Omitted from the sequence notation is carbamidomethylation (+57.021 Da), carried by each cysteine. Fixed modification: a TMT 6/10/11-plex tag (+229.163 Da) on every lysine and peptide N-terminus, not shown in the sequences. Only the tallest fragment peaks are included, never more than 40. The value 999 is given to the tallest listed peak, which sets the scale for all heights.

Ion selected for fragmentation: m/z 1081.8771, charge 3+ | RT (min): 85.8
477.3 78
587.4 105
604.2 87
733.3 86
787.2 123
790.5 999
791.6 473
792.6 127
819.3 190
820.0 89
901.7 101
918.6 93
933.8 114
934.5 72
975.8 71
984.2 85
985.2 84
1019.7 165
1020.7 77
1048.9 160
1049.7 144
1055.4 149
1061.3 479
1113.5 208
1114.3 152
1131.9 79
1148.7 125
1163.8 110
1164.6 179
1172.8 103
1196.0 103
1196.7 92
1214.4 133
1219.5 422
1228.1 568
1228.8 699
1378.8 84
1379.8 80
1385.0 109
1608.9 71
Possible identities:
1. KPFM[Oxidation]LDEEGDTQTEETQPSETK - confident, 99%
Mods: oxidation on M4
Elemental formula: C130[13C]12H226N29[15N]3O51S
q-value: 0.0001
Source protein: Eukaryotic translation initiation factor 2 subunit 2 (EIF2S2, P20042)
Location: 21-42
Taxon: Homo sapiens
Observed mass: 3242.609 Da
Stretches of unproven order: P2-D6, G9-D10, T11-Q12, P18-E20, T21-K22
What each peak is: y_5+ at 790.5, b_17++ at 1228.1, y_5+ isotope at 791.6, b_15++ at 1113.5, b_10++ at 819.3, y_7+ or y_16++ at 1019.7, b_14++ at 1048.9, y_8+ at 1148.7, b_12++ at 933.8, b_16++ at 1163.8, b_1+ at 587.4, y_6+ at 918.6, b_6++ at 604.2, b_8++ at 733.3, b_13++ at 984.2, y_10+ at 1378.8, y_10+ isotope at 1379.8, y_8-NH3+ at 1131.9, y_2+ at 477.3, a_10+ at 1608.9

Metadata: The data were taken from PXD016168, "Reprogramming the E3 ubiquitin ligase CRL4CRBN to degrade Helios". The sample was obtained from Homo sapiens. Experimental condition: run type: fraction series; strain: Jurkat; material: cells; health: T-cell acute lymphoblastic leukemia cell line; time: 4 hours; tmt channels: vehicle (DMSO) x3, ALV1 1 µM, ALV2 1 µM; fraction: 19. The digest was prepared with trypsin. The instrument was Orbitrap Fusion Lumos, and the fragmentation method was CID. Low-resolution MS/MS; allow 0.5 m/z on fragment masses.